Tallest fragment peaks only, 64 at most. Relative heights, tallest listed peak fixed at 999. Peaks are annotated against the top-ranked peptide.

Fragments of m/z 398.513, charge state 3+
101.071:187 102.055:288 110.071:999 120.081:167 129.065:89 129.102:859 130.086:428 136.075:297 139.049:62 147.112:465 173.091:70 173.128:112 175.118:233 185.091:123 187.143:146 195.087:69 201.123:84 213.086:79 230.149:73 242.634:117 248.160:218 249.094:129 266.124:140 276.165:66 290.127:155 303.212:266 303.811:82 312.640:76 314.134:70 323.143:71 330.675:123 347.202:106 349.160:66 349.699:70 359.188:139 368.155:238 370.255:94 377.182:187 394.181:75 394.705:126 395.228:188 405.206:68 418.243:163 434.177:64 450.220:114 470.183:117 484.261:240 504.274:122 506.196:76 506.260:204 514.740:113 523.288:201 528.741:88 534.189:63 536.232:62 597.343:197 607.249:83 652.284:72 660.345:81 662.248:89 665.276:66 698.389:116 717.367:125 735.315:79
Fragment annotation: y_1 +K 147.112, y_2 +T 248.160, y_3 +F 395.228, y_4 +Q 523.288, y_5 +H 660.345, y_5^2 330.675, y_6 +G 717.367, y_6^2 359.188, y_7^2 +A 394.705, b_5 534.189, y_1-H2O 129.102, y_1-NH3 130.086, y_2-H2O 230.149, y_4-NH3 506.260, y_8-H2O^2 450.220, y_9-H2O^2 514.740, b_2-CH4SO 213.086, b_6-CH4SO 607.249, a_2 249.094, precursor-CH4SO^3 377.182, internal AGH 266.124, internal GHQ 323.143, internal AGHQ 394.181, Q immonium 101.071, E immonium 102.055, H immonium 110.071, F immonium 120.081
Peptide call: M(ox)EEAGHQFTK
ID confidence: high, 99%
Matched intensity: 58% | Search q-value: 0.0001 | Protein match: ParA family protein (VC_A1115, Q9KKJ2) | Precursor neutral mass: 1192.517 Da | Residues whose order the peaks leave open: M1-E3

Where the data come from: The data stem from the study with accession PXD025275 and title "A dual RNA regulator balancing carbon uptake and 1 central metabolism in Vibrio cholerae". The sample under study is from Vibrio cholerae O1 biovar El Tor str. N16961. Sample details: material: cell lysate immunoprecipitate; genotype: wild type with SPA-tagged vcdP over-expression plasmid; treatment: anti-FLAG pull-down; medium: LB; time: mid-log phase. The proteins underwent trypsin digestion. MS/MS on Q Exactive Plus, fragmentation by HCD.